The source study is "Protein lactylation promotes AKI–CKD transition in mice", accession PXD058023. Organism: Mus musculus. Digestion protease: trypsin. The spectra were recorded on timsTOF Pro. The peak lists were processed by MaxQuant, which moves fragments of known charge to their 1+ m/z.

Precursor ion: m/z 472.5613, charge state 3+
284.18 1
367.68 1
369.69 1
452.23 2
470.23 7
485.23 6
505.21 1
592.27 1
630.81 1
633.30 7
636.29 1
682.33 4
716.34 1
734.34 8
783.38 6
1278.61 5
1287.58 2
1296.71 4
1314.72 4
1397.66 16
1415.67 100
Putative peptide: HSWGK[+86.0368]TYGEHK (0.85); something else (0.15)
Bond coverage: 4 of 10
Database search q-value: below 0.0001
Protein match: N-acetylneuraminate-9-phosphate synthase (Nans, Q99J77)
Location: 75-85
Species: Mus musculus
Residues whose order the peaks leave open: S2-K5, G8-K11
Interpreted peaks: 470.23 -> y4, 633.30 -> y5, 734.34 -> y6, 367.68 -> y6 2+, 1278.61 -> y10, 682.33 -> b5, 783.38 -> b6, 452.23 -> y4-H2O, 716.34 -> y6-H2O, 630.81 -> y10-H2O 2+, 1415.67 -> precursor